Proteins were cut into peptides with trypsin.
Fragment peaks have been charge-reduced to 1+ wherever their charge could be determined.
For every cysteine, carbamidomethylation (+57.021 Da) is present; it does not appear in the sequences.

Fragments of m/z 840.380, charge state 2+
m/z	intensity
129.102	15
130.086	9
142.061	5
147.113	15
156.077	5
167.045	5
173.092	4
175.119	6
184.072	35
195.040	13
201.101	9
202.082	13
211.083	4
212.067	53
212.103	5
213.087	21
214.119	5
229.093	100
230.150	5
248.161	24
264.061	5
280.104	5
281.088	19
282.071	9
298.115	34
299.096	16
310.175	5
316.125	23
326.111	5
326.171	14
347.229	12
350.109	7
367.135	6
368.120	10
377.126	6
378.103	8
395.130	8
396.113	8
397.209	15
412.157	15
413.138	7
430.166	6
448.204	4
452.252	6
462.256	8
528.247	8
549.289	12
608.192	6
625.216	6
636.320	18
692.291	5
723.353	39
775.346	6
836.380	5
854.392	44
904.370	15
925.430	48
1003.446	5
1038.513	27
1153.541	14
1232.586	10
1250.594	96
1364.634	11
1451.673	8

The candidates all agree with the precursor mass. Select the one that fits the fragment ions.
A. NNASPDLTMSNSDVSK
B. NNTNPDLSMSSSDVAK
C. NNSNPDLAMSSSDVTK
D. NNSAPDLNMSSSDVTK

Answer: C
For the b and y ions, the match counts are 3 for A, 3 for B, 17 for C and 12 for D.

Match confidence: 99%
Annotation: {"b2": 229.093, "y12": 1250.594, "b2-NH3": 212.067, "y9": 925.430, "y8": 854.392, "y7": 723.353, "int. NS-H2O": 184.072, "b3-H2O": 298.115, "y10": 1038.513, "y2": 248.161, "b3": 316.125, "int. PD": 213.087, "y6": 636.320, "b3-NH3": 299.096, "y1-H2O": 129.102, "y1": 147.113, "int. PDLA": 397.209, "b4-H2O": 412.157, "int. PDL": 326.171, "y11": 1153.541, "int. NS": 202.082, "y5": 549.289, "y3": 347.229, "y13": 1364.634, "y12-H2O": 1232.586, "y1-NH3": 130.086, "a2": 201.101, "y4": 462.256, "int. PDLAM": 528.247, "y14": 1451.673, "b4-NH3": 413.138, "b4": 430.166, "b6-NH3": 625.216, "y2-H2O": 230.150, "y8-H2O": 836.380, "int. NP": 212.103, "b2-H2O": 211.083}